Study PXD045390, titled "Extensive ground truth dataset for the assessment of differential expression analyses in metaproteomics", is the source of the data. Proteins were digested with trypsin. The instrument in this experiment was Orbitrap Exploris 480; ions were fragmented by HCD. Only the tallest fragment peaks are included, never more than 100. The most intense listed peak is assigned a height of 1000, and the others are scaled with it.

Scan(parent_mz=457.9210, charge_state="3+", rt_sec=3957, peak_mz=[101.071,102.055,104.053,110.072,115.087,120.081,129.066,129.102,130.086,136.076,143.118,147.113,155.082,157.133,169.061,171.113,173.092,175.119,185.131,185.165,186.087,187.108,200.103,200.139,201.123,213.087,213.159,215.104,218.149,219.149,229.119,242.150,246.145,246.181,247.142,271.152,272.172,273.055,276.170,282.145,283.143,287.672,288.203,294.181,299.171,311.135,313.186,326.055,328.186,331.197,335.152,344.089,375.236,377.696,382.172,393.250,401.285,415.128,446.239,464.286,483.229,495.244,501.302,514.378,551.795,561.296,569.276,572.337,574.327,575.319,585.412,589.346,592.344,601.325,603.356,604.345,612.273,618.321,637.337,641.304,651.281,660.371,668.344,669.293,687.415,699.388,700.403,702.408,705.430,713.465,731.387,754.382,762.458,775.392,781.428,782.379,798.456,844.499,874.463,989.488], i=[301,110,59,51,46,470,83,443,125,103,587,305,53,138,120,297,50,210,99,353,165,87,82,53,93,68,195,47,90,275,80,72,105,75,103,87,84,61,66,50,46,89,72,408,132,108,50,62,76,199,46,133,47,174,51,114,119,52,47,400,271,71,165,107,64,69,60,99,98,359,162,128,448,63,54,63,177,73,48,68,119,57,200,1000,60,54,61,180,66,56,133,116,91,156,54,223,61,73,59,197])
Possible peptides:
#1 AVVLDVDVEKER (confidence 90%)
Modified residues: none | Theoretical neutral mass: 1370.7405 Da | Explained intensity: 14% | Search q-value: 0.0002 | Observed mass: 1370.741 Da | Residues whose order the peaks leave open: A1-V2, E9-E11
Marked peaks: 102.055: imm(E), 143.118: a2, 171.113: b2, 175.119: y1, 495.244: y8^2, 551.795: y9^2, 561.296: y4, 601.325: y10^2, 660.371: y5, 775.392: y6, 874.463: y7, 989.488: y8
Apparently also in the isolation window: GGRPDEGLQAVFK, charge 3, m/z 458.58; its peaks: 147.113: y1, 271.152: b3, 294.181: y2, 393.250: y3, 464.286: y4, 483.229: b5, 592.344: y5, 612.273: b6, 669.293: b7, 705.430: y6, 782.379: b8